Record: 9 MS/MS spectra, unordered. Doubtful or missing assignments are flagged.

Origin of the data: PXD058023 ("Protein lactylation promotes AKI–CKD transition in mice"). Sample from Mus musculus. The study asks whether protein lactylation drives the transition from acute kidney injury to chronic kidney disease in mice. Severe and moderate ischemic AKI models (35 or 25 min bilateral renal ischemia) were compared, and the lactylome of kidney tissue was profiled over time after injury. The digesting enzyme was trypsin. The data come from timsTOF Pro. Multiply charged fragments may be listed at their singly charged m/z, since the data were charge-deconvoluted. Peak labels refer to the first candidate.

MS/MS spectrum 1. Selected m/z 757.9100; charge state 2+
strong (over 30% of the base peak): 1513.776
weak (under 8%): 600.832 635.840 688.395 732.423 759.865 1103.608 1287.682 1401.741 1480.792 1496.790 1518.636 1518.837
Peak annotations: 688.395: y6 | 1103.608: y9 +NSK(hib) | 600.832: y10++ +P | 1287.682: y11 +S | 1401.741: y12 +N | 635.840: y11-NH3++
Candidates:
  INSPNSK(hib)VNTLNK [possible]

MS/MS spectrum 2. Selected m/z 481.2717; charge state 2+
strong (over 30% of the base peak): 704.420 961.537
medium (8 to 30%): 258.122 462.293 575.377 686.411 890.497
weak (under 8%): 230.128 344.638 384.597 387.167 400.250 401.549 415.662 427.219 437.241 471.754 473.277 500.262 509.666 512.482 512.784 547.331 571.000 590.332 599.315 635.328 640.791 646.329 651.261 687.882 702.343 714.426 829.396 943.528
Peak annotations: 462.293: y3 +TK(hib)K | 575.377: y4 +I | 704.420: y5 +E | 890.497: y6 +W | 258.122: b2 +AW | 387.167: b3 +E | 686.411: y5-H2O | 437.241: y6-NH3++ | 230.128: a2 | 961.537: precursor
Candidates:
  AWEITK(hib)K [likely]
  AWEITKK(hib) [unlikely]
Localization is not certain.

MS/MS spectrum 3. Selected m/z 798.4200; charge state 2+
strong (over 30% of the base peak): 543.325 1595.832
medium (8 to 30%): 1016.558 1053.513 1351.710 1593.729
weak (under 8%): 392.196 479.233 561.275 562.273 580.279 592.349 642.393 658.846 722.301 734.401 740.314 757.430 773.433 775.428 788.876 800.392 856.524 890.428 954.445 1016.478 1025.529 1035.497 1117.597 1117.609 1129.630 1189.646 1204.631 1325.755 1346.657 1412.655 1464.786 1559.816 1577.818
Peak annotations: 543.325: y5 | 642.393: y6 +V | 856.524: y7 +K(hib) | 1016.558: y8 +C(cam) | 1117.609: y9 +T | 1204.631: y10 +S | 1351.710: y11 +F | 1464.786: y12 +L | 392.196: b3 +MLF | 479.233: b4 +S | 580.279: b5 +T | 740.314: b6 +C(cam) | 954.445: b7 +K(hib) | 1053.513: b8 +V | 562.273: b5-H2O | 722.301: b6-H2O | 1035.497: b8-H2O | 1595.832: precursor
Candidates:
  MLFSTC(cam)K(hib)VPGITR [probable]
Mods: carbamidomethylation on C6 and hydroxyisobutyrylation on K7 | Matched intensity: 76% | Order not fixed by the main ion series: P9-R13

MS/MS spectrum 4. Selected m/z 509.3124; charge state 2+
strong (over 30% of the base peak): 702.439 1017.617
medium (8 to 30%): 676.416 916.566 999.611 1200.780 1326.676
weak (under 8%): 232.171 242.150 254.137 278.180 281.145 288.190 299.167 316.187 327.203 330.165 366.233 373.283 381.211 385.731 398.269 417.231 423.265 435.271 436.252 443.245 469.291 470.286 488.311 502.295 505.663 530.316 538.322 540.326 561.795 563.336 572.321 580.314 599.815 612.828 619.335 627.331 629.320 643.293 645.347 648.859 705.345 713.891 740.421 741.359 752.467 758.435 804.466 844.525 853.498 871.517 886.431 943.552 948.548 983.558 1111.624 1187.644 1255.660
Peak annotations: 373.283: y3 +LLK | 702.439: y5 +DK(hib) | 916.566: y7 +TL | 316.187: b3 +TTL | 645.347: b5 +DK(hib) | 758.435: b6 +L | 871.517: b7 +L | 436.252: b7++ | 627.331: b5-H2O | 740.421: b6-H2O | 853.498: b7-H2O | 288.190: a3 | 1017.617: precursor | 330.165: internal-TLD
Candidates:
  TTLDK(hib)LLK [probable]
Mods: hydroxyisobutyrylation on K5 | Matched intensity: 61% | Order not fixed by the main ion series: T2-L3, D4-K5

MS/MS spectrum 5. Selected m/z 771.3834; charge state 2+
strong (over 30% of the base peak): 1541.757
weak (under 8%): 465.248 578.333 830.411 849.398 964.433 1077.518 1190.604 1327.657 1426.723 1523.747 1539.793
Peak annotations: 849.398: y5 | 964.433: y6 +D | 1077.518: y7 +I | 1190.604: y8 +L | 1327.657: y9 +H | 1426.723: y10 +V | 465.248: b4 | 578.333: b5 +I | 830.411: b7 +DH | 1541.757: precursor
Candidates:
  DVHLIDHC(cam)K(hib)YR [probable]
Mods: carbamidomethylation on C8 and hydroxyisobutyrylation on K9 | Matched intensity: 98% | Order not fixed by the main ion series: C8-R11

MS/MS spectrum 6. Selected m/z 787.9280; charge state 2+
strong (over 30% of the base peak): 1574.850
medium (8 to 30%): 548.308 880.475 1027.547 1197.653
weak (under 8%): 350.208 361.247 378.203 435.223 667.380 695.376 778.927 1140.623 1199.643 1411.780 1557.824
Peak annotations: 361.247: y3 +TLK | 880.475: y8 | 1027.547: y9 +F | 1140.623: y10 +I | 1197.653: y11 +G | 1411.780: y12 +K(hib) | 378.203: b2 +YK(hib) | 435.223: b3 +G | 548.308: b4 +I | 695.376: b5 +F | 350.208: a2 | 667.380: a5 | 778.927: precursor-H2O++ | 1574.850: precursor
Candidates:
  YK(hib)GIFN(deam)GFSITLK [possible]

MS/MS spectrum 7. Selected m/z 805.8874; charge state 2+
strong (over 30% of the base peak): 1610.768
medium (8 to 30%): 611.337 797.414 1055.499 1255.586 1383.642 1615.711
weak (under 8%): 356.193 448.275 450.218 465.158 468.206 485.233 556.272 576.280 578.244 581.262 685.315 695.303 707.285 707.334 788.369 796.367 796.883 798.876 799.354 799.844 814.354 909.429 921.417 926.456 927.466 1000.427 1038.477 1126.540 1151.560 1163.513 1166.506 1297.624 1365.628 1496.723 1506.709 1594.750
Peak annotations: 448.275: y3 +K(hib)SK | 611.337: y4 +Y | 797.414: y5 +W | 926.456: y6 +E | 1055.499: y7 +E | 1126.540: y8 +A | 1255.586: y9 +E | 1383.642: y10 +Q | 1496.723: y11 +L | 356.193: b3 +NLQ | 485.233: b4 +E | 556.272: b5 +A | 685.315: b6 +E | 814.354: b7 +E | 1000.427: b8 +W | 1163.513: b9 +Y | 909.429: y6-NH3 | 1038.477: y7-NH3 | 1365.628: y10-H2O | 468.206: b4-NH3 | 796.883: precursor-H2O++ | 1610.768: precursor
Candidates:
  NLQEAEEWYK(hib)SK [probable]
Mods: hydroxyisobutyrylation on K10 | Matched intensity: 77% | Order not fixed by the main ion series: K10-K12

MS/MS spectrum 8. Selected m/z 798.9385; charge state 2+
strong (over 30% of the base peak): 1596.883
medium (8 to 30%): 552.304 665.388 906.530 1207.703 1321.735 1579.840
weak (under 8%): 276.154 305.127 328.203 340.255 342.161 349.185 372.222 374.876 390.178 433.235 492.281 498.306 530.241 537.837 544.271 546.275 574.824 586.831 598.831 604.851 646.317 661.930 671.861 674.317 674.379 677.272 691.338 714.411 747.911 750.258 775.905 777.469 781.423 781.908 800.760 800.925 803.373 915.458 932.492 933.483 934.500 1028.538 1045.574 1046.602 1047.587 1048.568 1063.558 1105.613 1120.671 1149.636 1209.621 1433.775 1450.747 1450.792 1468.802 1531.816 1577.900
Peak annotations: 276.154: y2 +EK | 552.304: y4 +YL | 665.388: y5 +L | 906.530: y7 +QL | 1120.671: y8 +K(hib) | 1207.703: y9 +S | 1468.802: y11 +FN | 390.178: b4 | 691.338: b6 +SK(hib) | 932.492: b8 +QL | 1045.574: b9 +L | 1321.735: b11 +YL | 1450.747: b12 +E | 1450.792: y11-H2O | 674.317: b6-NH3 | 915.458: b8-NH3 | 1028.538: b9-NH3 | 544.271: internal-NSK(hib)Q
Candidates:
  GAFNSK(hib)QLLYLEK [probable]
Mods: hydroxyisobutyrylation on K6 | Matched intensity: 34% | Order not fixed by the main ion series: G1-A2, F3-N4, Q7-L8, Y10-L11

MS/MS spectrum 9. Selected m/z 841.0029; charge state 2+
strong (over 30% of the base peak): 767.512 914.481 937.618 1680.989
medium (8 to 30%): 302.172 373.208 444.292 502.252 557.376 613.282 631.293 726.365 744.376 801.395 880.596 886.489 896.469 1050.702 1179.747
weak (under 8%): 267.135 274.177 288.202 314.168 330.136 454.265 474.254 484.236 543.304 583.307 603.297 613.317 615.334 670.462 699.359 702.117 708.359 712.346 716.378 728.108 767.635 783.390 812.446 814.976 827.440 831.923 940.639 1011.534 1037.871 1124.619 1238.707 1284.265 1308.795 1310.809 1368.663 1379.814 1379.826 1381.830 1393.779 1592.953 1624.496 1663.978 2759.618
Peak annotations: 288.202: y2 +LR | 444.292: y4 +GV | 557.376: y5 +L | 670.462: y6 +I | 767.512: y7 +P | 880.596: y8 +L | 937.618: y9 +G | 1050.702: y10 +L | 1179.747: y11 +E | 1308.795: y12 +E | 1379.826: y13 +A | 302.172: b2 +SK(hib) | 373.208: b3 +A | 502.252: b4 +E | 631.293: b5 +E | 744.376: b6 +L | 801.395: b7 +G | 914.481: b8 +L | 1011.534: b9 +P | 1124.619: b10 +I | 484.236: b4-H2O | 613.282: b5-H2O | 726.365: b6-H2O | 783.390: b7-H2O | 896.469: b8-H2O | 274.177: a2 | 474.254: a4 | 603.297: a5 | 716.378: a6 | 886.489: a8 | 1680.989: precursor
Candidates:
  SK(hib)AEELGLPILGVLR [probable]
Mods: hydroxyisobutyrylation on K2 | Matched intensity: 92% | Order not fixed by the main ion series: S1-K2, G12-V13, L14-R15